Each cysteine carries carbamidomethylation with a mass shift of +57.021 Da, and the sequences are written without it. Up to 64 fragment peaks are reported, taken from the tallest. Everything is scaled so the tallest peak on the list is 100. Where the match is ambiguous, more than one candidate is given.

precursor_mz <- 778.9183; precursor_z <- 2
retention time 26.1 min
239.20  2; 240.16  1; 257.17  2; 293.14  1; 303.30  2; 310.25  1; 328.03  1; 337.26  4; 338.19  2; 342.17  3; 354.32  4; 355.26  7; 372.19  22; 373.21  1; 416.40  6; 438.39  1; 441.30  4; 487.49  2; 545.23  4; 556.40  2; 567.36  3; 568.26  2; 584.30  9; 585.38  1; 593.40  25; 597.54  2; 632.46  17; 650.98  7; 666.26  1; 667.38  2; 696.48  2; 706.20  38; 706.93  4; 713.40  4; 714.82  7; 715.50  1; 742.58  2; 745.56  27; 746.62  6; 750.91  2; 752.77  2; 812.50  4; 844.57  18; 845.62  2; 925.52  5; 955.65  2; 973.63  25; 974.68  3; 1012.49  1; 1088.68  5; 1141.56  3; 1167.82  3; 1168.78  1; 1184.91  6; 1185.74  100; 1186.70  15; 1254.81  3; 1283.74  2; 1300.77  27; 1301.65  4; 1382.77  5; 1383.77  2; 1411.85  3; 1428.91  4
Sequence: KQDPN[Deamidated]EVISEIKR (almost certain)
PTMs: deamidation on N5 | Backbone bonds with an ion: 11 of 12 | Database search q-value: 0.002 | Protein: Protein transporter, outer bacterial membrane secretin (Secretin) family (MXAN_3106, Q1D7R4) | Position in protein: 97-109 | Observed mass: 1555.822 Da | Order not fixed by the main ion series: S9-E10
Annotation: 239.20 [b2-H2O]; 303.30 [y2]; 354.32 [b3-H2O]; 355.26 [b3-NH3]; 372.19 [b3]; 373.21 [b3 M+1]; 416.40 [y3]; 441.30 [a4]; 487.49 [y8^2]; 556.40 [a5]; 567.36 [b5-NH3]; 584.30 [b5]; 585.38 [b5 M+1]; 593.40 [y10^2]; 632.46 [y5]; 650.98 [y11^2]; 706.20 [y12-H2O^2]; 713.40 [b6]; 745.56 [y6]; 746.62 [y6 M+1]; 812.50 [b7]; 844.57 [y7]; 845.62 [y7 M+1]; 925.52 [b8]; 955.65 [y8-H2O]; 973.63 [y8]; 974.68 [y8 M+1]; 1088.68 [y9]; 1141.56 [b10]; 1167.82 [y10-H2O]; 1185.74 [y10]; 1186.70 [y10 M+1]; 1254.81 [b11]; 1283.74 [y11-NH3]; 1300.77 [y11]; 1301.65 [y11 M+1]; 1382.77 [b12]; 1383.77 [b12 M+1]; 1411.85 [y12-NH3]; 1428.91 [y12]

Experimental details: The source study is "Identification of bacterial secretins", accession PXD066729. The study identifies the proteins forming slime-secreting nozzle structures in gliding myxobacteria and cyanobacteria. Nozzle-enriched fractions from cell envelopes of Myxococcus xanthus and several filamentous cyanobacteria were purified by density gradients and analysed by mass spectrometry to identify PilQ/GspD family secretins. Conditions of this sample: organism: Myxococcus xanthus; strain: DK1622; material: cell envelope. Proteolysis was carried out with trypsin. How were the spectra acquired? On LTQ Orbitrap Elite, using CID. Fragment m/z values are accurate only to about 0.5.